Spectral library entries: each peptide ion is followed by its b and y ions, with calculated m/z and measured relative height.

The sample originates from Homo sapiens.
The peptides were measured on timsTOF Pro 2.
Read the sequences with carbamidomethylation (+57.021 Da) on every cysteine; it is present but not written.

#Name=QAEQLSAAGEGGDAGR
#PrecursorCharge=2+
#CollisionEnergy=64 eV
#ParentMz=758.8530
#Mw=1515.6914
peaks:
{200.103, 0.27}(b2)  {232.140, 0.20}(y2)  {303.178, 1.00}(y3)  {329.146, 0.26}(b3)  {418.204, 0.10}(y4)
{457.204, 0.20}(b4)  {475.226, 0.17}(y5)  {532.247, 0.44}(y6)  {570.288, 0.16}(b5)  {657.320, 0.14}(b6)
{661.290, 0.20}(y7)  {718.311, 0.76}(y8)  {789.349, 0.50}(y9)  {860.386, 0.45}(y10)  {947.418, 0.73}(y11)
{1042.480, 0.15}(b11)  {1060.502, 0.13}(y12)  {1188.560, 0.28}(y13)  {1317.603, 0.22}(y14)  {1388.640, 0.12}(y15)

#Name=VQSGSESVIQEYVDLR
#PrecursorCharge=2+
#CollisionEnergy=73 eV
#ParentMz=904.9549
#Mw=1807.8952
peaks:
{228.134, 0.26}(b2)  {288.203, 1.00}(y2)  {315.166, 0.09}(b3)  {372.188, 0.25}(b4)  {403.230, 0.33}(y3)
{459.220, 0.07}(b5)  {502.298, 0.17}(y4)  {588.262, 0.04}(b6)  {665.362, 0.21}(y5)  {675.294, 0.12}(b7)
{774.363, 0.13}(b8)  {794.404, 0.40}(y6)  {887.447, 0.07}(b9)  {922.463, 0.40}(y7)  {1015.505, 0.03}(b10)
{1035.547, 0.41}(y8)  {1134.615, 0.13}(y9)  {1144.548, 0.03}(b11)  {1221.647, 0.27}(y10)  {1350.690, 0.08}(y11)
{1437.722, 0.07}(y12)  {1494.743, 0.12}(y13)  {1581.776, 0.07}(y14)

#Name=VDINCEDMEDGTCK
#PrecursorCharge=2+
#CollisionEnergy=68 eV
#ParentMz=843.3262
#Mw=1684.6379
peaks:
{215.103, 0.92}(b2)  {307.143, 1.00}(y2)  {328.187, 0.65}(b3)  {408.191, 0.64}(y3)  {442.230, 0.75}(b4)
{465.213, 0.81}(y4)  {580.240, 0.82}(y5)  {602.260, 0.49}(b5)  {709.282, 0.73}(y6)  {840.323, 0.56}(y7)
{955.350, 0.99}(y8)  {1084.392, 0.36}(y9)  {1244.423, 0.27}(y10)  {1358.466, 0.53}(y11)  {1471.550, 0.55}(y12)
{1586.577, 0.54}(y13)

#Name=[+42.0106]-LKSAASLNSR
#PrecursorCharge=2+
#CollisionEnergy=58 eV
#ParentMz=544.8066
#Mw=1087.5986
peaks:
{175.119, 0.03}(y1)  {262.151, 0.04}(y2)  {284.197, 0.09}(b2)  {371.229, 0.08}(b3)  {376.194, 0.05}(y3)
{442.266, 0.01}(b4)  {489.278, 0.11}(y4)  {513.303, 0.02}(b5)  {576.310, 0.13}(y5)  {600.335, 0.03}(b6)
{647.347, 0.20}(y6)  {718.384, 0.23}(y7)  {805.416, 1.00}(y8)

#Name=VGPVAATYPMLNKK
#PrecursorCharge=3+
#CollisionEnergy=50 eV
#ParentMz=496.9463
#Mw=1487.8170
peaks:
{254.150, 0.83}(b3)  {353.218, 0.27}(b4)  {389.251, 1.00}(y3)  {502.335, 0.63}(y4)  {633.375, 0.65}(y5)
{730.428, 0.83}(y6)  {994.539, 0.42}(y8)  {1065.576, 0.52}(y9)  {1136.613, 0.49}(y10)

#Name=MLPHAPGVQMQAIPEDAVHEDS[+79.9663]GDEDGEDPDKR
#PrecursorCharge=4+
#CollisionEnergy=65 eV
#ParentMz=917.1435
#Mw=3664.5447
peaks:
{175.119, 0.08}(y1)  {245.132, 0.06}(b2)  {258.150, 0.07}(y4^2)  {303.214, 0.76}(y2)  {324.170, 0.15}(b6^2)
{342.185, 0.03}(b3)  {380.185, 0.04}(y6^2)  {418.241, 0.07}(y3)  {466.209, 0.11}(y8^2)  {466.245, 0.17}(b9^2)
{479.243, 0.12}(b4)  {515.294, 1.00}(y4)  {530.731, 0.09}(y9^2)  {531.765, 0.14}(b10^2)  {550.281, 0.45}(b5)
{595.794, 0.18}(b11^2)  {616.755, 0.05}(y11^2)  {630.321, 0.02}(y5)  {631.313, 0.22}(b12^2)  {647.333, 0.09}(b6)
{687.855, 0.13}(b13^2)  {704.355, 0.06}(b7)  {736.381, 0.04}(b14^2)  {759.363, 0.03}(y6)  {803.423, 0.11}(b8)
{816.385, 0.20}(y7)  {858.416, 0.08}(b16^2)  {890.818, 0.09}(y15^2)  {931.412, 0.08}(y8)  {931.482, 0.10}(b9)
{940.353, 0.02}(y16^2)  {943.469, 0.06}(b18^2)  {975.871, 0.05}(y17^2)  {1033.385, 0.07}(y18^2)  {1060.454, 0.04}(y9)
{1062.522, 0.05}(b10)  {1076.519, 0.09}(b20^2)  {1097.906, 0.02}(y19^2)  {1146.432, 0.14}(y20^2)  {1175.481, 0.05}(y10)
{1190.581, 0.05}(b11)  {1202.974, 0.05}(y21^2)  {1232.503, 0.04}(y11)  {1238.493, 0.05}(y22^2)  {1246.043, 0.05}(b23^2)
{1261.618, 0.09}(b12)  {1302.522, 0.03}(y23^2)  {1368.042, 0.05}(y24^2)  {1368.078, 0.09}(b25^2)  {1374.702, 0.09}(b13)
{1399.501, 0.04}(y12)  {1425.591, 0.05}(b26^2)  {1514.528, 0.04}(y13)  {1558.643, 0.02}(y28^2)  {1780.629, 0.01}(y15)
{1879.698, 0.01}(y16)

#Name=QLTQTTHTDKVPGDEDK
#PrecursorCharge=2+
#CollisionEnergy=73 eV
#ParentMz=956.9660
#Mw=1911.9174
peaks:
{262.140, 0.58}(y2)  {391.182, 1.00}(y3)  {506.209, 0.51}(y4)  {563.231, 0.27}(y5)  {660.284, 0.91}(y6)
{759.352, 0.69}(y7)  {887.447, 0.71}(y8)  {911.458, 0.71}(b8)  {1154.580, 0.66}(b10)  {1240.580, 0.20}(y11)
{1253.648, 0.39}(b11)  {1442.676, 0.15}(y13)  {1671.782, 0.15}(y15)

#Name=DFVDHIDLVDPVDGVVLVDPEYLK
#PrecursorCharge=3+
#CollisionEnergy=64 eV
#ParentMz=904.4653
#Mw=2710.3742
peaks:
{260.197, 0.38}(y2)  {423.260, 0.56}(y3)  {552.303, 0.29}(y4)  {585.277, 0.47}(b10^2)  {614.257, 0.71}(b5)
{649.356, 0.52}(y5)  {683.338, 0.52}(b12^2)  {740.851, 1.00}(b13^2)  {764.383, 0.40}(y6)  {842.368, 0.36}(b7)
{863.451, 0.49}(y7)  {974.507, 0.17}(b18^2)  {976.535, 0.37}(y8)  {1054.520, 0.10}(b9)  {1075.603, 0.50}(y9)
{1169.547, 0.18}(b10)  {1231.693, 0.28}(y11)  {1365.668, 0.52}(b12)  {1445.789, 0.21}(y13)  {1480.695, 0.08}(b13)
{1537.717, 0.18}(b14)  {1636.785, 0.27}(b15)

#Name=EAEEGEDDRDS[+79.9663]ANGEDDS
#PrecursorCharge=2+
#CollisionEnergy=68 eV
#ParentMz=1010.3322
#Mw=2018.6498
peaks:
{201.087, 0.15}(b2)  {221.077, 0.62}(y2)  {330.130, 1.00}(b3)  {336.104, 0.28}(y3)  {459.172, 0.60}(b4)
{465.146, 0.35}(y4)  {516.194, 0.48}(b5)  {522.168, 0.48}(y5)  {636.211, 0.62}(y6)  {645.236, 0.42}(b6)
{707.248, 0.20}(y7)  {760.263, 0.37}(b7)  {874.246, 0.40}(y8)  {875.290, 0.51}(b8)  {989.273, 0.25}(y9)
{1031.391, 0.52}(b9)  {1145.374, 0.25}(y10)  {1146.418, 0.23}(b10)  {1260.401, 0.20}(y11)  {1313.417, 0.18}(b11)
{1375.428, 0.39}(y12)  {1384.454, 0.09}(b12)  {1498.497, 0.52}(b13)  {1504.471, 0.17}(y13)  {1555.518, 0.19}(b14)
{1561.492, 0.27}(y14)  {1684.561, 0.21}(b15)  {1690.535, 0.04}(y15)  {1799.588, 0.21}(b16)  {1819.577, 0.34}(y16)